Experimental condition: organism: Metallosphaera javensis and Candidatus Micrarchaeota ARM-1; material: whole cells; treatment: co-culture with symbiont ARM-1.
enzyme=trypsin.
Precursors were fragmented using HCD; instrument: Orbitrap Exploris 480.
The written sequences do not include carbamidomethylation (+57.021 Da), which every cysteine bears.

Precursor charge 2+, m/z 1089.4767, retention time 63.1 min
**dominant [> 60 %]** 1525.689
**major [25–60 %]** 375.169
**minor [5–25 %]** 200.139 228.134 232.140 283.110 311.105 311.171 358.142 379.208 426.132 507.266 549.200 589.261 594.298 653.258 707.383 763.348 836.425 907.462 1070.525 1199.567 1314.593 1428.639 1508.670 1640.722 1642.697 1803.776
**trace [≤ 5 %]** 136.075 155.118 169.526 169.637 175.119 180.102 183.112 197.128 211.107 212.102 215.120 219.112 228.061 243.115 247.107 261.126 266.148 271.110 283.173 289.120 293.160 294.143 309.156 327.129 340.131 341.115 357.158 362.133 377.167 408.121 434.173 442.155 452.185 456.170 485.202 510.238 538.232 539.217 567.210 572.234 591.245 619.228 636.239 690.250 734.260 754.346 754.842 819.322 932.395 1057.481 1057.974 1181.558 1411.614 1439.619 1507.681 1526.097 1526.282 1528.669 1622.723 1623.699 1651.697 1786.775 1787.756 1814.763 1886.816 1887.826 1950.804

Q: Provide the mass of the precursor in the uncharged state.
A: Using (m/z − 1.00728) × 2, the mass is 2176.939 Da.

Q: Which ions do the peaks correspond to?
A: 175.12 (y1), 232.14 (y2), 379.21 (y3), 507.27 (y4), 594.30 (y5), 707.38 (y6), 836.43 (y7), 907.46 (y8), 1070.53 (y9), 1199.57 (y10), 1314.59 (y11), 1428.64 (y12), 1525.69 (y13), 763.35 (y13^2), 1640.72 (y14), 1803.78 (y15), 1950.80 (y16), 228.13 (b2), 375.17 (b3), 538.23 (b4), 653.26 (b5), 1181.56 (y10-18), 1411.61 (y12-17), 1507.68 (y13-18), 1508.67 (y13-17), 754.35 (y13-18^2), 1623.70 (y14-17), 1886.82 (y16-64), 211.11 (b2-17), 311.17 (b3-64), 357.16 (b3-18), 358.14 (b3-17), 589.26 (b5-64), 636.24 (b5-17), 200.14 (a2), 510.24 (a4), 1057.48 (precursor-64^2), 212.10 (PN internal), 261.13 (LM(ox) internal), 283.11 (M(ox)Y-28 internal), 311.11 (M(ox)Y internal), 327.13 (DPN internal), 426.13 (M(ox)YD internal), 442.16 (DPND internal), 456.17 (PNDE internal), 539.22 (LM(ox)YD internal), 136.08 (Imm-Y), 754.84 (y13-18^2+i), 1057.97 (precursor-64^2+i), 1887.83 (y16-64+i)

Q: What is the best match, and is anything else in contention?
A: NLM(ox)YDPNDEYAELSQFGR
Posterior probability: 90%
Next best: NLM(ox)YDPNDEYAEISQFGR, 10%
The sequence fits with Ile and with Leu.